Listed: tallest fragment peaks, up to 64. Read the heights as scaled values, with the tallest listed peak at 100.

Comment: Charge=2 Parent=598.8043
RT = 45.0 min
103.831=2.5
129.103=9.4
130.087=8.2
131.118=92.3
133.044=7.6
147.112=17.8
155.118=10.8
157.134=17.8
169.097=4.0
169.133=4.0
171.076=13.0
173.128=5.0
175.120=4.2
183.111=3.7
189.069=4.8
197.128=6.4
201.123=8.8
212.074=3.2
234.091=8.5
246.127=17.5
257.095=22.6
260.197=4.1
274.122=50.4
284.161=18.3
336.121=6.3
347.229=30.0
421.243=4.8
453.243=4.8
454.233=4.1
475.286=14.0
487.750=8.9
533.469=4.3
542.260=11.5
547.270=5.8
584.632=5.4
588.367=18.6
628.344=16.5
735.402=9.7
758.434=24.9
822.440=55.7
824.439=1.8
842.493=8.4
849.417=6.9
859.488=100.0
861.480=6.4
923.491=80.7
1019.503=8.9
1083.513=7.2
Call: LC(cam)TSM(ox)IQSIK [0.99]
Mods: carbamidomethylation on C2 and oxidation on M5
Chemical formula: C49H89N13O17S2
Calculated monoisotopic mass: 1195.5941 Da
Precursor mass error: -0.0 ppm
Bond coverage: 9 of 9
Protein: Dynein heavy chain at 62B (Dhc62B, Q7KVA7)
Residues whose order the peaks leave open: none
Fragment matches:
147.112	y1
260.197	y2
347.229	y3
475.286	y4
588.367	y5
735.402	y6
822.440	y7
923.491	y8
1083.513	y9
542.260	y9 2+
274.122	b2
129.103	y1-H2O
130.087	y1-NH3
758.434	y7-CH4SO
859.488	y8-CH4SO
453.243	y8-H2O 2+
246.127	a2
173.128	internal-SI-CO
183.111	internal-SI-H2O
201.123	internal-SI
336.121	internal-TSM(ox)
133.044	imm C(cam)

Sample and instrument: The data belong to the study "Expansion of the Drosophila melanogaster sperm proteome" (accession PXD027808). Species of origin: Drosophila melanogaster. Proteomic analysis of sperm isolated from seminal vesicles of Drosophila melanogaster males to expand the sperm proteome. Sperm came from 7-day-old virgin and mated males, about 300 males pooled per replicate, with two biological replicates per condition planned. Experimental condition: strain: w1118; material: sperm from seminal vesicles; time: 7 days old; medium: cornmeal medium. Protease: trypsin. Acquired on Q Exactive.